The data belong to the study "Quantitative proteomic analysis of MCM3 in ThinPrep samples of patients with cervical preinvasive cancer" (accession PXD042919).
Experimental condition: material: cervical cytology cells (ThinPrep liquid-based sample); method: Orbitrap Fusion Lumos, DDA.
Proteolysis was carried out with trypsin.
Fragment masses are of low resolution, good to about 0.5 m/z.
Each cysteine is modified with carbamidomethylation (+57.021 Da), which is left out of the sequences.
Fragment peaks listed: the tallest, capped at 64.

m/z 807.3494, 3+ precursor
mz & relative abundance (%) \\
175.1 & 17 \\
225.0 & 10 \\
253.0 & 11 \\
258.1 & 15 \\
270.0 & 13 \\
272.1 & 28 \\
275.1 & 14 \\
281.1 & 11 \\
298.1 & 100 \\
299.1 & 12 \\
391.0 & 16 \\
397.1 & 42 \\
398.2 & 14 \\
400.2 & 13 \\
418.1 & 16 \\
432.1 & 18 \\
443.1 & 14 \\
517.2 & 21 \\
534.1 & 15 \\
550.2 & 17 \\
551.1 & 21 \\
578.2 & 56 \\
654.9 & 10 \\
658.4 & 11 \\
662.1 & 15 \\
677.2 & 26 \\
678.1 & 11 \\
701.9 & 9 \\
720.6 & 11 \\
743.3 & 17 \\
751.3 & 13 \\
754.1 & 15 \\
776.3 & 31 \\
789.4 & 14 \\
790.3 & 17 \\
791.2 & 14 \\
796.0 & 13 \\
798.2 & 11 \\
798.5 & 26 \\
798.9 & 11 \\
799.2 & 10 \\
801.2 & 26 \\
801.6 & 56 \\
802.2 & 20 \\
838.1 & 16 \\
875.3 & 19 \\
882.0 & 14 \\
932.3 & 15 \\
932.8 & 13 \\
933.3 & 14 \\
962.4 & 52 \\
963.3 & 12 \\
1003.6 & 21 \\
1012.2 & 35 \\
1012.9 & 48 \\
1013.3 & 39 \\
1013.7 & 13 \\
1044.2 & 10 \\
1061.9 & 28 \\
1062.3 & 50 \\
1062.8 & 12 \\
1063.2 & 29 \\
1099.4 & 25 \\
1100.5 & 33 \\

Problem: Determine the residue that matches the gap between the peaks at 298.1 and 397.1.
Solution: The spacing of 99.0 matches valine (V), whose residue mass is 99.1.

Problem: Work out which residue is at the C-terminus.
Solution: That is arginine (R).

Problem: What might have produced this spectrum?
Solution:
1. CHVCTSSSNCKHSVVCPASSR - 99%

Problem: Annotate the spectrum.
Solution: 175.1 = y1 or y3^2; 270.0 = a2; 298.1 = b2; 397.1 = b3; 398.2 = b3 isotope; 517.2 = y5; 550.2 = y10^2; 677.2 = y6; 678.1 = y6 isotope; 751.3 = y13^2; 776.3 = y7; 801.6 = precursor-H2O^3; 875.3 = y8; 882.0 = y16^2; 932.3 = y17^2; 962.4 = y9; 963.3 = y9 isotope; 1012.9 = y18^2; 1062.3 = y19^2; 1099.4 = y10

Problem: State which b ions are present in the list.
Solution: b2 and b3.